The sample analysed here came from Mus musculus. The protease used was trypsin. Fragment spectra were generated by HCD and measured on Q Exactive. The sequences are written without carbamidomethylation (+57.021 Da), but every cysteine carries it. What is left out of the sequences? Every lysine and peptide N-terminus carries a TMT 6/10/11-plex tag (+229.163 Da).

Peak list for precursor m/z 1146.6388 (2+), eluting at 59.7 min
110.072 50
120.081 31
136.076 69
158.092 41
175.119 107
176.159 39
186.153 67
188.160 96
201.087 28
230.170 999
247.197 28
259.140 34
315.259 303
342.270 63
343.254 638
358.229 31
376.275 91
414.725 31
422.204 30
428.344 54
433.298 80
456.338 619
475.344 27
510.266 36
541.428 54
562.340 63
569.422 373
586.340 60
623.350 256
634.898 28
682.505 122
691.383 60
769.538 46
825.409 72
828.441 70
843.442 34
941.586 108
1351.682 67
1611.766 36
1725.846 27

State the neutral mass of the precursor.
2291.263 Da, calculated as (m/z − 1.00728) × 2.

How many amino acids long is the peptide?
19 residues long.

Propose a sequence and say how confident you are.
ILILSGDVNLAESDLAYTR [99%]

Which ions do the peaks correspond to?
y1 = 175.119; y4 = 510.266; y5 = 623.350; y7 = 825.409; y12 = 1351.682; b1 = 343.254; b2 = 456.338; b3 = 569.422; b4 = 682.505; b5 = 769.538; b7 = 941.586; y1-NH3 = 158.092; y2-NH3 = 259.140; y3-NH3 = 422.204; a1 = 315.259; a2 = 428.344; a3 = 541.428; int(AE) = 201.087; imm Y = 136.076; intact tag = 230.170

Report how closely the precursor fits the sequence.
The computed m/z is 1146.6361; the error is therefore +2.4 ppm.

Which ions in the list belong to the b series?
b1, b2, b3, b4, b5 and b7.

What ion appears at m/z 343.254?
The peak at m/z 343.254 is assigned to b1, which represents the first residue (I), charge 1+.

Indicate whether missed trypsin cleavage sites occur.
There are none.